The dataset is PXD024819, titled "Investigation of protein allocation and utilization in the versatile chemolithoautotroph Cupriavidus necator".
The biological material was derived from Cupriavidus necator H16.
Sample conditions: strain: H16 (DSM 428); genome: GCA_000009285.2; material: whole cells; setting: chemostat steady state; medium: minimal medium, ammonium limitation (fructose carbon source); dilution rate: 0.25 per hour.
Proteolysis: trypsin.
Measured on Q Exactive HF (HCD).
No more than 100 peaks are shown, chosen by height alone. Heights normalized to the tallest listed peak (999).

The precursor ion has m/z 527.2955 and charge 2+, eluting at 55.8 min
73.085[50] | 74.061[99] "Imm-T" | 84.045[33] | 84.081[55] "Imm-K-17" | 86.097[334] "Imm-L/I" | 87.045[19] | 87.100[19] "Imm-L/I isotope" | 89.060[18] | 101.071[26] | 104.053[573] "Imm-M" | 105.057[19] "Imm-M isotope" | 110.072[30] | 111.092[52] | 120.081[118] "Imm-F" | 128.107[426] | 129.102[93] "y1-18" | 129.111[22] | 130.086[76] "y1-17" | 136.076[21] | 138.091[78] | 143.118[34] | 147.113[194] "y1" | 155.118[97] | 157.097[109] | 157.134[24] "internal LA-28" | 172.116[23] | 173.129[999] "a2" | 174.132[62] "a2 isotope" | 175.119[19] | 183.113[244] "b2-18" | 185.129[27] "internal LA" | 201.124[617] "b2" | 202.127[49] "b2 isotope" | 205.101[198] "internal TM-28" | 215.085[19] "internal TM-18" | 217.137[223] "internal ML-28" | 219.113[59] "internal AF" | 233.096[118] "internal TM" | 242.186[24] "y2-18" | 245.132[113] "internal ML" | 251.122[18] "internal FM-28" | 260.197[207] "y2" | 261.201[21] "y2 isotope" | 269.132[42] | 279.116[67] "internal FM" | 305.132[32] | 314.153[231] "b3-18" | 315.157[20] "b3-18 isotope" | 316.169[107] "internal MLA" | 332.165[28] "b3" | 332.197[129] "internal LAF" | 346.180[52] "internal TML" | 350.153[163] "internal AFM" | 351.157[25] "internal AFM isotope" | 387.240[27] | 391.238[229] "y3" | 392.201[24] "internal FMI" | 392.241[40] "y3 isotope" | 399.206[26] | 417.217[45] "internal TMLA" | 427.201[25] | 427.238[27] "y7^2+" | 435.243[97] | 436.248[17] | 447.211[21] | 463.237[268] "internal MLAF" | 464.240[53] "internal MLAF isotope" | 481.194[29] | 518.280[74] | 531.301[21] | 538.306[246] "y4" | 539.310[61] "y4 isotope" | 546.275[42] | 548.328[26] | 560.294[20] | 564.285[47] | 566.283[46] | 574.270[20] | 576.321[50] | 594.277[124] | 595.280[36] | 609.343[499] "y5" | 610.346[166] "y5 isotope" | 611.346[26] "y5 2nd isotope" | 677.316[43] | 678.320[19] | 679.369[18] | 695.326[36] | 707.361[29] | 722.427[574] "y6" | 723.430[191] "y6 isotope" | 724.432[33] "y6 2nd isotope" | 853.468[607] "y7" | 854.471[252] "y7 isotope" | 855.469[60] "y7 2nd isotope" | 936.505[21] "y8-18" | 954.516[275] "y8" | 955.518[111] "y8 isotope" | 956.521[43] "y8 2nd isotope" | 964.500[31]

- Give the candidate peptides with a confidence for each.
  VTMLAFMIK
Estimated probability: 99%

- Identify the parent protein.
  Dihydrolipoyllysine-residue acetyltransferase component of pyruvate dehydrogenase complex (pdhB, Q59098), residues 382 to 390 (shared; other genes: 1).

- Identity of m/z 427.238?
  The peak at m/z 427.238 is assigned to y7^2+, which represents the last 7 residues (MLAFMIK), charge 2+.